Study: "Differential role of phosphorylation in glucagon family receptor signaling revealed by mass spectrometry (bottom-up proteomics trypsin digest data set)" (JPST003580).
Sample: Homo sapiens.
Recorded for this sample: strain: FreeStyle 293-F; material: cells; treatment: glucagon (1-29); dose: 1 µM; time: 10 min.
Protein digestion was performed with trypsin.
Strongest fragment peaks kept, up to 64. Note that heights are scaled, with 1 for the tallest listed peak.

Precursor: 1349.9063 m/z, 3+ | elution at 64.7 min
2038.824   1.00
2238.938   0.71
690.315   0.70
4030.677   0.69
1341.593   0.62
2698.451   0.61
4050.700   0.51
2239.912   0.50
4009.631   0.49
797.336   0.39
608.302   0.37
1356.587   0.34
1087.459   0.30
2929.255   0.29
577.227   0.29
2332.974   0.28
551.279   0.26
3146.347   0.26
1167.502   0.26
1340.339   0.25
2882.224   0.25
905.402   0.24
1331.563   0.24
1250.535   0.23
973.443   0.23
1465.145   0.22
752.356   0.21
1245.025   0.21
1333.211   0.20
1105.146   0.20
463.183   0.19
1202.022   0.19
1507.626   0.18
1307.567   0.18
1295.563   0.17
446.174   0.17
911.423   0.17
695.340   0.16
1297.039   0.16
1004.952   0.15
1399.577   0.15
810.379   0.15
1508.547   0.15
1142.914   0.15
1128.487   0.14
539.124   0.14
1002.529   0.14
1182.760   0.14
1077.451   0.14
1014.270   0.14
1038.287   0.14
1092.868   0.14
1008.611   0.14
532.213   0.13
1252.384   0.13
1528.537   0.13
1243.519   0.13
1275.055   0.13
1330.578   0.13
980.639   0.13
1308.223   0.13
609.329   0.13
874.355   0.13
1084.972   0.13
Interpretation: (ac)-SGFENLNTDFYQTSYSIDDQSQQSYDYGGSGGPYSK
How sure: 99%
Modifications: acetylation on the N-terminus | Monoisotopic mass: 4046.6879 Da | Precursor error: +2.3 ppm | Share of listed intensity explained: 39% | Protein: Protein YIPF5 (YIPF5, Q969M3) | Location: 2-37 | Protein's organism: Homo sapiens | Residues the ladder does not order: S1-E4, N7-T8, D9-F10, S14-Y15, S16-I17, Q20-S21, Q22-S24, D26-G28, G32-K36
Annotation:
* 463.18 = b4
* 551.28 = y5
* 577.23 = b5
* 608.30 = y6
* 690.32 = b6
* 695.34 = y7
* 752.36 = y8
* 797.34 = y15++
* 905.40 = b8
* 1087.46 = y11
* 1167.50 = b10
* 1245.03 = y23++
* 1250.54 = y12
* 1295.56 = y24++
* 1330.58 = b11
* 2038.82 = y19
* 2238.94 = y21
* 2239.91 = b19